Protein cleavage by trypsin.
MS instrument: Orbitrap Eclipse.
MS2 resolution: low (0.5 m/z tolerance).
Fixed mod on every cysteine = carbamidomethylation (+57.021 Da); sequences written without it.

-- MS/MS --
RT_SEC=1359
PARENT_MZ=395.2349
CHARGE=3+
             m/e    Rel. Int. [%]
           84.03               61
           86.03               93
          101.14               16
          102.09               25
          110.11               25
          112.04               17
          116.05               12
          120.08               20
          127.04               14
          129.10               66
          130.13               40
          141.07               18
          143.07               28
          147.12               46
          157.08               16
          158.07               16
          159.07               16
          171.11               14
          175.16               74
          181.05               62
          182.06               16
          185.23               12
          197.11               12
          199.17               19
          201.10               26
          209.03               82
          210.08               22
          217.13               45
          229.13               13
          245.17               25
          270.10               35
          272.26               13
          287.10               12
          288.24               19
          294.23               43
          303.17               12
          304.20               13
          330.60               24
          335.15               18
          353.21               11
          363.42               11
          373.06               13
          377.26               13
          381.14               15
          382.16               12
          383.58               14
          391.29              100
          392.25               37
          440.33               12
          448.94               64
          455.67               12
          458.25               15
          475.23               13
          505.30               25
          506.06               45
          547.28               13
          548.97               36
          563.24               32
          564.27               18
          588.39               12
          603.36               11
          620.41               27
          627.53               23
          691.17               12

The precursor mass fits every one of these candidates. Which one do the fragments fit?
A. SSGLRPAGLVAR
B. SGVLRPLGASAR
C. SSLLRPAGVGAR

It's C: SSLLRPAGVGAR. Tally of matched b and y ions: 6 for A, 3 for B and 10 for C.

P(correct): 0.99
Peak annotations: 86.03 is immonium L/I, 175.16 is y1, 448.94 is y9(2+), 147.12 is a2, 548.97 is y11(2+), 505.30 is b11(2+) or y10(2+), 288.24 is b3, 157.08 is b2-18 or y1-18, 303.17 is y3, 363.42 is b7(2+)